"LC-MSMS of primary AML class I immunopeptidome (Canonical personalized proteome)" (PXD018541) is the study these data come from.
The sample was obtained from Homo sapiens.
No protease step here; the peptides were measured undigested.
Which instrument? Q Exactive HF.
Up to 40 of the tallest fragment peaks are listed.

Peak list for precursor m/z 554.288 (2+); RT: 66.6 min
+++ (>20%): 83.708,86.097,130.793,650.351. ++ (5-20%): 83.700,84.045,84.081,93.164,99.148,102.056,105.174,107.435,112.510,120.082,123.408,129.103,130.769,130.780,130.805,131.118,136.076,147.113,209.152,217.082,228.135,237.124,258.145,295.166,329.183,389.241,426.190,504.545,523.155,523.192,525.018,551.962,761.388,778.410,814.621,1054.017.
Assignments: y_1 +K = 147.11; y_3 +LE = 389.24; y_5 +FN = 650.35; y_6 +Q = 778.41; b_2 +ES = 217.08; y_1-18 = 129.10; y_2-18 = 258.15; y_6-17 = 761.39; a_1 = 102.06; SLQ internal = 329.18; imm. E-18 = 84.05; imm. K-17 = 84.08; imm. L/I = 86.10; imm. F = 120.08
Proposed sequence: ESLQFNLEK
Chance of being right: 0.99
Modified residues: none
Chemical formula: C49H78N12O17
Bonds covered: 5 of 8
Protein match: TP53-binding protein 1 (TP53BP1, Q12888)
Protein positions: 1001-1009
Species: Homo sapiens
Observed mass: 1106.561 Da
Residues whose order the peaks leave open: E1-S2, F5-N6, L7-E8